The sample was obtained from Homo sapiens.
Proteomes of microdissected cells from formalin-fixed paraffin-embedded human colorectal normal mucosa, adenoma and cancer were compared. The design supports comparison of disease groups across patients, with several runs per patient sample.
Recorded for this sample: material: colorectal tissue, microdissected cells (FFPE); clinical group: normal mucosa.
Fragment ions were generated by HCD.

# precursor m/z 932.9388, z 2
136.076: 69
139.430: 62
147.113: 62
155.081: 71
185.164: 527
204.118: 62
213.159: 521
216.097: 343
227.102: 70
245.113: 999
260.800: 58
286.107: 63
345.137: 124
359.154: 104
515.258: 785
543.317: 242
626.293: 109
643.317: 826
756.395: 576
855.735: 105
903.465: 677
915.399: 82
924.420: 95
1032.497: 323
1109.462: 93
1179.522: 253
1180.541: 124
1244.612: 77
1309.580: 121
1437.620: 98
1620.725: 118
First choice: LVSQEEM(+15.99)EFIQRGGPE
Confidence: near certain, 99%
Runners-up: none in contention
Backbone bonds with an ion: 9 of 15 | Protein match: Alpha-ketoglutarate dehydrogenase component 4 (KGD4, P82909) | Protein's organism: Homo sapiens | Stretches of unproven order: L1-V2, S3-Q4, E5-M7, P15-E16
Ions assigned:
155.081: internal-GP
185.164: a2
213.159: b2
216.097: internal-SQ
227.102: y2-H2O
245.113: y2
345.137: internal-SQE
359.154: y4
515.258: y5
626.293: y6-NH3
643.317: y6
756.395: y7
903.465: y8
924.420: precursor-NH3^2
1032.497: y9
1109.462: b9
1437.620: y12